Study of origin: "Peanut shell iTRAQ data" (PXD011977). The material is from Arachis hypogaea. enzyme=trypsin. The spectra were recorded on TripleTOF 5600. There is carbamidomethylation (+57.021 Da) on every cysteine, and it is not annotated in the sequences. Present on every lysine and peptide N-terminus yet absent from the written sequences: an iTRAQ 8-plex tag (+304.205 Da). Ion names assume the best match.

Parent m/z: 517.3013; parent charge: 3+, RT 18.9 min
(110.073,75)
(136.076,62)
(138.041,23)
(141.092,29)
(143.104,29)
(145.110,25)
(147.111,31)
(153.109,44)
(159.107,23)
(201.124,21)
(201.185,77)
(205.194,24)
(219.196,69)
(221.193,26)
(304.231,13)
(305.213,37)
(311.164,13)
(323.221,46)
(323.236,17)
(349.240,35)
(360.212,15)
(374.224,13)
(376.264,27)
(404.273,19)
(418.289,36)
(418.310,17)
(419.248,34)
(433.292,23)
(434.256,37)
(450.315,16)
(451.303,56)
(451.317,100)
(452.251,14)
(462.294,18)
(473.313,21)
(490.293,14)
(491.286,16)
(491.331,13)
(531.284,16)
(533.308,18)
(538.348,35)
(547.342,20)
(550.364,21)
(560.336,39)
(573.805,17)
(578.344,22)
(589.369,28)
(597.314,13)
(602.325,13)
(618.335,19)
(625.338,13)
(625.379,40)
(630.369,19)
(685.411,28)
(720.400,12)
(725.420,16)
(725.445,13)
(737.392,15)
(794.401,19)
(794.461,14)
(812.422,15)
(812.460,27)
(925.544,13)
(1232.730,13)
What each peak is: [(305.213, "cleaved tag"), (404.273, "b1"), (451.317, "y1"), (538.348, "y2"), (560.336, "b3-H2O"), (578.344, "b3"), (625.379, "y3"), (725.420, "b4"), (812.460, "b5"), (925.544, "b6")]
Peptide: VSSFSISSK, secure
Modified residues: only the fixed ones
Elemental formula: C55[13C]14H116N16[15N]2O21
Backbone bonds with an ion: 7 of 8
Measured neutral mass: 1548.882 Da